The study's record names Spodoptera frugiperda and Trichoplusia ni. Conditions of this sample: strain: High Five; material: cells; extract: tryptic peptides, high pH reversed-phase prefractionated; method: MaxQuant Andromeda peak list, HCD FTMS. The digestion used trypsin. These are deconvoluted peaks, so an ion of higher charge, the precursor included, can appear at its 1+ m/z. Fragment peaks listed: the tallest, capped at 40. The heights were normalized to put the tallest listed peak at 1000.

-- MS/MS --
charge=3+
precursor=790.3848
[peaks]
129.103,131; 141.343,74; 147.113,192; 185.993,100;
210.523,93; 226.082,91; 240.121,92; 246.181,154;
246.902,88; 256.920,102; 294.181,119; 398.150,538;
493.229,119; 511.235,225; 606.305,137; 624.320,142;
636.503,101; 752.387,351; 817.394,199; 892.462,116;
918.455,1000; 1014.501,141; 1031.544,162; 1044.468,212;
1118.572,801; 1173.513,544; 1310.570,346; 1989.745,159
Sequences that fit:
#1 EMHILQQENQSLTNDLNDVK | 99%
Molecular formula: C98H161N29O37S
Monoisotopic mass: 2368.1329 Da
Precursor error: -0.1 ppm
Explained intensity: 66%
Bond coverage: 10 of 19
Taxon: Trichoplusia ni
Order taken from the database: E1-H3, Q7-Q10, N14-D18
Assigned peaks: 129.103 (y1-H2O+) | 147.113 (y1+) | 246.181 (y2+) | 398.150 (b3+) | 493.229 (b4-H2O+) | 511.235 (b4+) | 606.305 (b5-H2O+) | 624.320 (b5+) | 752.387 (b6+) | 817.394 (y7+) | 918.455 (y8+) | 1014.501 (y9-NH3+) | 1031.544 (y9+) | 1118.572 (y10+)